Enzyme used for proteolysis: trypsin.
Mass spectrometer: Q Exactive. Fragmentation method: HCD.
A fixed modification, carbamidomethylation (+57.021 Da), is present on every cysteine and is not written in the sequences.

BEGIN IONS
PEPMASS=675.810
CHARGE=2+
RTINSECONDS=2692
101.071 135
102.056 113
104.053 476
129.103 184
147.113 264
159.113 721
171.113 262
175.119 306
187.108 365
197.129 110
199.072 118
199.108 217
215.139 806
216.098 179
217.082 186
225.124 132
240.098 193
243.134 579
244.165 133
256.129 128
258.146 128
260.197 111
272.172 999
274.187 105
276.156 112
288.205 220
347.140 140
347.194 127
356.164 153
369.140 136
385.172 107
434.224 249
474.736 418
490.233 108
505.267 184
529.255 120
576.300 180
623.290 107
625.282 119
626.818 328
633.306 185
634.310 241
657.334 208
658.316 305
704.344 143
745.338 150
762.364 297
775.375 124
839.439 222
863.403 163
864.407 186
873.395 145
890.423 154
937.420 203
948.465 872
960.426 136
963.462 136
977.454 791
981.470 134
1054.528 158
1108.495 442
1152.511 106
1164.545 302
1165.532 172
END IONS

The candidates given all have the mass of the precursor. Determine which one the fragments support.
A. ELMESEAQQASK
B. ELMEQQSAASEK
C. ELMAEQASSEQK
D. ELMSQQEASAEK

Answer: D
b and y ions with a match: 4 for A, 7 for B, 4 for C and 11 for D.

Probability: 90%
Fragment assignments: 101.071 [Q immonium], 102.056 [a1+], 104.053 [M immonium], 129.103 [y1-H2O+], 147.113 [y1+], 215.139 [a2+], 225.124 [b2-H2O+], 243.134 [b2+], 258.146 [y2-H2O+], 276.156 [y2+], 347.140 [internal-MSQ], 347.194 [y3+], 356.164 [b3-H2O+], 434.224 [y4+], 505.267 [y5+], 634.310 [y6+], 745.338 [y7-NH3+], 762.364 [y7+], 873.395 [y8-NH3+], 890.423 [y8+], 960.426 [y9-NH3+], 977.454 [y9+], 1108.495 [y10+]